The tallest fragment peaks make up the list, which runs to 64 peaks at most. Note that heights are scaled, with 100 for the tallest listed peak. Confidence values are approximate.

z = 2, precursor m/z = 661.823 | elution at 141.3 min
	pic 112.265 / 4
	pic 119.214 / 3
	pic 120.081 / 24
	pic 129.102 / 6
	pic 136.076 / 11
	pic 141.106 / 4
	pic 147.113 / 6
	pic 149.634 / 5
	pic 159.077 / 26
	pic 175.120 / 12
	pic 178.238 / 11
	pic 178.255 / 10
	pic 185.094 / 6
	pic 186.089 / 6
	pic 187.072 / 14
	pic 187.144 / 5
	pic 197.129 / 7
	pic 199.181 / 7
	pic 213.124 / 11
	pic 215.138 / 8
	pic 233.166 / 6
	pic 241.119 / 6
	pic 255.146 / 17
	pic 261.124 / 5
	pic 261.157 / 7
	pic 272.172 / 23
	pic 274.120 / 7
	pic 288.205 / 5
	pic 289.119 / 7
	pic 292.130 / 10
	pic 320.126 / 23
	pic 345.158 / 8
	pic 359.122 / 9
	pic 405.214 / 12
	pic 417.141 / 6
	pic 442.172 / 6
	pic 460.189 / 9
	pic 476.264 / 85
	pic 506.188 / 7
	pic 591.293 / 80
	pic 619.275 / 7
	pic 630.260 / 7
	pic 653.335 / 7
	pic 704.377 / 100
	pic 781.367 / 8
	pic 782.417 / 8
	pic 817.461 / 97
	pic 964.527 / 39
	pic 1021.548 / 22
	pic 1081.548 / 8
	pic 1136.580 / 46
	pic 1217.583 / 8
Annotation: y1 175.120, y2 272.172, y4 476.264, y5 591.293, y6 704.377, y7 817.461, y8 964.527, y9 1021.548, y10 1136.580, b2 187.072, b4 359.122, b5 506.188, b6 619.275, y2-NH3 255.146, a2 159.077, N(deam)GF internal 320.126, F immonium 120.081
Best candidate: DAN(deam)GFLIDGFPR
Confidence: 99%
Molecular formula: C60H87N15O19; Theoretical neutral mass: 1321.6303 Da; Explained intensity: 72%; Bonds covered: 9 of 11; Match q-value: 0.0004; Observed mass: 1321.631 Da; Residues the ladder does not order: D1-A2, G9-F10

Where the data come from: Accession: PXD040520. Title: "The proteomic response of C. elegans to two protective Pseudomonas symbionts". Species sampled: Caenorhabditis elegans. Conditions of this sample: material: whole body; genotype: wild type; treatment: Pseudomonas lurida MYb11; time: 12 h post L4 (young adult); medium: peptone-free medium plates. The enzyme used for digestion was trypsin. Mass spectrometer Orbitrap Fusion Lumos, fragmentation HCD.